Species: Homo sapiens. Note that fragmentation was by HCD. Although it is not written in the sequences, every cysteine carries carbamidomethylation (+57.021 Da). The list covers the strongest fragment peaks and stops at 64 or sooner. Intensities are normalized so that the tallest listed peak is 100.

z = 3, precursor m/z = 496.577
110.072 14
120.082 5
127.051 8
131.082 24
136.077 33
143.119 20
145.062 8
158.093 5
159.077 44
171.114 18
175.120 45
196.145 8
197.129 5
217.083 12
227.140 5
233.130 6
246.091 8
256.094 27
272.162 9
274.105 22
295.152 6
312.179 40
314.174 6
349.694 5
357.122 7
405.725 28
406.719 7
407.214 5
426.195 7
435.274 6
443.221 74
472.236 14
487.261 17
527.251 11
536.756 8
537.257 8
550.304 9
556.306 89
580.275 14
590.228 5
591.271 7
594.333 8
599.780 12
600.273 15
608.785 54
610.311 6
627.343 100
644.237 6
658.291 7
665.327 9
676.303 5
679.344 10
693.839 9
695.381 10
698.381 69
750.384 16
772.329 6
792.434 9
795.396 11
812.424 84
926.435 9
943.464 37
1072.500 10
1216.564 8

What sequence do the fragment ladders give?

At charge 3+, a precursor m/z of 496.577 gives a neutral mass of 1486.709 Da.

Start at 19.018 (water plus a proton) and follow the y series from the C-terminus:
y1 175.120: +156.102 = R
y2 312.179: +137.059 = H
y3 443.221: +131.042 = M
y4 556.306: +113.085 = L/I
y5 627.343: +71.037 = A
y6 698.381: +71.038 = A
y7 812.424: +114.043 = N
y8 943.464: +131.040 = M
y9 1072.500: +129.036 = E
y11 1216.564: +144.064 = possibly G + S (order not shown)
Mass difference, last y ion to MH+: 271.15 = a stretch of undetermined residues

The b ions, taken from the N-terminus, build up from a proton (1.007):
b2 159.077: +158.070 = possibly A + S, or G + T (order not shown)
b3 272.162: +113.085 = L/I
b 676.303: +404.141 = a stretch of undetermined residues

From these steps alone: [158.070]L[144.064]EMNAALMHR. Mass does not tell L from I, so L stands for either.

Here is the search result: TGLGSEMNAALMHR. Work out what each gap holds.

Gap 158.070 -> TG (158.069)
Gap 144.064 -> GS (144.053)
Its calculated mass is 1486.702 Da, and the precursor gives 1486.709.

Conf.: very high
Peak labels: 175.120: y1 | 312.179: y2 | 443.221: y3 | 556.306: y4 | 627.343: y5 | 314.174: y5^2 | 698.381: y6 | 349.694: y6^2 | 812.424: y7 | 406.719: y7^2 | 943.464: y8 | 472.236: y8^2 | 1072.500: y9 | 536.756: y9^2 | 580.275: y10^2 | 1216.564: y11 | 608.785: y11^2 | 665.327: y12^2 | 693.839: y13^2 | 159.077: b2 | 272.162: b3 | 676.303: b7 | 158.093: y1-17 | 295.152: y2-17 | 426.195: y3-17 | 610.311: y5-17 | 795.396: y7-17 | 926.435: y8-17 | 599.780: y11-18^2 | 600.273: y11-17^2 | 527.251: b6-18 | 658.291: b7-18 | 772.329: b8-18 | 131.082: a2 | 127.051: GS-18 internal | 143.119: GL-28 internal | 145.062: GS internal | 171.114: GL internal | 217.083: SE internal | 246.091: MN internal | 256.094: GSE-18 internal | 274.105: GSE internal | 110.072: Imm-H | 537.257: y9^2 iso1